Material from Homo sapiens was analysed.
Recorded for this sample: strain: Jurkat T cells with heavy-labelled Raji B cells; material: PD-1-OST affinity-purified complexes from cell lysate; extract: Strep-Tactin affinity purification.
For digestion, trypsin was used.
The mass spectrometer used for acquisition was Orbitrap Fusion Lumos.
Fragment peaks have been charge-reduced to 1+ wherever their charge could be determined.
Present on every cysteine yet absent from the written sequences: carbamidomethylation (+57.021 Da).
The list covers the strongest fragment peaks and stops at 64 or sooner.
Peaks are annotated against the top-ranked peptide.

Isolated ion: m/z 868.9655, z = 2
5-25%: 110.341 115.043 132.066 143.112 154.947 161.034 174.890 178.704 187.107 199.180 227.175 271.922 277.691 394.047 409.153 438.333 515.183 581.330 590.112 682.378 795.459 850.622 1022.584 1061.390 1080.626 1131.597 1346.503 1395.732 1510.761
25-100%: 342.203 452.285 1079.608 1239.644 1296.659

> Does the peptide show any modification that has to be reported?
Yes, the peptide bears a heavy SILAC label on R17.

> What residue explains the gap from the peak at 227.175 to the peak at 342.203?
Subtraction gives 115.028, which matches the residue mass of aspartate (D) (115.027).

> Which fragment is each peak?
199.180,a2
227.175,b2
342.203,b3
452.285,y4
581.330,y5
682.378,y6
795.459,y7
1022.584,y10
1079.608,y11
1239.644,y12
1296.659,y13
1395.732,y14
1510.761,y15

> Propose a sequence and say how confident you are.
ILDVGCGGGLLTEPLGR(+10.01)
Estimated probability: 99%
Close rivals: none found

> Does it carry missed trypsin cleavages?
No site was missed.

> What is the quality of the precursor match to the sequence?
Since the calculated m/z is 868.9656, the error works out to -0.1 ppm.

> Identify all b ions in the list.
b2 and b3.